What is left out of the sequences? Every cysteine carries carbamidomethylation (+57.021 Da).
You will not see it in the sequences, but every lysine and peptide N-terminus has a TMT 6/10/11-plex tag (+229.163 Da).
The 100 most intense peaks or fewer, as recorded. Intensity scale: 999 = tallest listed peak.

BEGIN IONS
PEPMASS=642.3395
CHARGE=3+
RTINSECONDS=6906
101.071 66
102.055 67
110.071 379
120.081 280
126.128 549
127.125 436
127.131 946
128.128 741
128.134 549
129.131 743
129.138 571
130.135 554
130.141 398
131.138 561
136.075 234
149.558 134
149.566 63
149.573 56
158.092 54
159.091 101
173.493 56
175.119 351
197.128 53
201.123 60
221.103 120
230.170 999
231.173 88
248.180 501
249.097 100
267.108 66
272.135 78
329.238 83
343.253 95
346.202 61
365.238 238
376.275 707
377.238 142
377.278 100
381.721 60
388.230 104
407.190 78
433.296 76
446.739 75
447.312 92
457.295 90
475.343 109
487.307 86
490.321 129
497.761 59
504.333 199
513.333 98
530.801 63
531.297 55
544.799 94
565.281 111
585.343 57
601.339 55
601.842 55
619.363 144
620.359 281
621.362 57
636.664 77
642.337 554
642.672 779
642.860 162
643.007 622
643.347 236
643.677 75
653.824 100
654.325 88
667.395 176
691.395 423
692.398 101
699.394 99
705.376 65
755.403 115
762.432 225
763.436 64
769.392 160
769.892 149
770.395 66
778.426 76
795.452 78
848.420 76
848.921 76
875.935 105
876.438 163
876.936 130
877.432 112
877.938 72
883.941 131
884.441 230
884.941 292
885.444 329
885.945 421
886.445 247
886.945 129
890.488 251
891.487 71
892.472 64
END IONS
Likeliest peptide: unknown
Precursor neutral mass: 1923.997 Da

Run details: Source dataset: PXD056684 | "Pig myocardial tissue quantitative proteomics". Derived from Sus scrofa domesticus. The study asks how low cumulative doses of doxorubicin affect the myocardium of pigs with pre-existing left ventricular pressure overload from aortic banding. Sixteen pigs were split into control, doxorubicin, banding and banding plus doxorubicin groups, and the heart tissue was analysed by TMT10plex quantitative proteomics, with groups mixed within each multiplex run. Conditions of this sample: strain: Large White; material: myocardial tissue. Enzyme: trypsin. For these measurements the instrument was Orbitrap Fusion and fragmentation was done by HCD.